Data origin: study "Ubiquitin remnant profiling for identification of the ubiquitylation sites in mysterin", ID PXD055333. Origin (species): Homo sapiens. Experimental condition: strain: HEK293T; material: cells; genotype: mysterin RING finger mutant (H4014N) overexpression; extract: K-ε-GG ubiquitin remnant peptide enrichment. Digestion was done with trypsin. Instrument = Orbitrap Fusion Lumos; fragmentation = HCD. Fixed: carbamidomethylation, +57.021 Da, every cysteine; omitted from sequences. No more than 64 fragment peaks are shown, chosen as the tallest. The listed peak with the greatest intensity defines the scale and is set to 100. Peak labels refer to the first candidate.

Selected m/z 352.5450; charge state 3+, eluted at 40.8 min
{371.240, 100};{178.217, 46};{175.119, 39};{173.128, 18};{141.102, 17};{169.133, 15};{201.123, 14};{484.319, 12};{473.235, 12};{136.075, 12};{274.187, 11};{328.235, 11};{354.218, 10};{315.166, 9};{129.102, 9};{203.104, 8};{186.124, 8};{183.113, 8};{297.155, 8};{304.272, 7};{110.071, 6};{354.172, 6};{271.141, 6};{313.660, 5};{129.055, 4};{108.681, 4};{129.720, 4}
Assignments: {"y1 +R": 175.119, "y2 +V": 274.187, "y3 +P": 371.240, "y3++": 186.124, "y4 +I": 484.319, "b2 +VT": 201.123, "y3-NH3": 354.218, "b2-H2O": 183.113, "a2": 173.128, "int TEK(gg)": 473.235}
Interpretation: VTEK(gg)IPVR [near certain]
Calculated mass: 1054.6135 Da; Precursor error: -0.3 ppm; Matched intensity: 57%; From protein: Heterogeneous nuclear ribonucleoprotein U (HNRNPU, Q00839); Residues: 340-347; Precursor neutral mass: 1054.613 Da; Order not fixed by the main ion series: V1-T2, E3-K4